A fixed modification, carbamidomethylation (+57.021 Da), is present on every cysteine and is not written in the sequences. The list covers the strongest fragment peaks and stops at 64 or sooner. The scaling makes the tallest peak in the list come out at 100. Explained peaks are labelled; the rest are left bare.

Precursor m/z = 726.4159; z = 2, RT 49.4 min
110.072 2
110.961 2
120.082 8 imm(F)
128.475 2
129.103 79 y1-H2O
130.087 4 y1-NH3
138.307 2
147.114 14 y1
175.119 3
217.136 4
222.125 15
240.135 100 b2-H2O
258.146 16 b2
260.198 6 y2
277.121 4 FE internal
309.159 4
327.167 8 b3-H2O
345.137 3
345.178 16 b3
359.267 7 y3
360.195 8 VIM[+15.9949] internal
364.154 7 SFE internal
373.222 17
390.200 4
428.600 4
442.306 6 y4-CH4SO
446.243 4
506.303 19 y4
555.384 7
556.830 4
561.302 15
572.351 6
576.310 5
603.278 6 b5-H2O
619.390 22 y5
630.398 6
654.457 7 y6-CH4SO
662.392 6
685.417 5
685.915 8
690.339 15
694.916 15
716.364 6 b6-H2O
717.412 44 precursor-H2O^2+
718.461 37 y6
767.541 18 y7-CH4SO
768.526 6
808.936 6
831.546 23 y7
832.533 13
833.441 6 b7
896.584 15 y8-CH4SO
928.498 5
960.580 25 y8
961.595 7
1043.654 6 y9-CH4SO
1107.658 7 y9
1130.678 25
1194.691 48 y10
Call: EKSFEIVIM[+15.9949]VLK, probability 99%
Chemical formula: C67H114N14O19S
Calculated mass: 1450.8105 Da
Bonds covered: 10 of 11
Protein match: Galectin-8 (LGALS8, O00214)
Measured neutral mass: 1450.817 Da
Stretches of unproven order: E1-K2

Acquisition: The sample derives from Homo sapiens. The digestion used trypsin. Ions fragmented via HCD.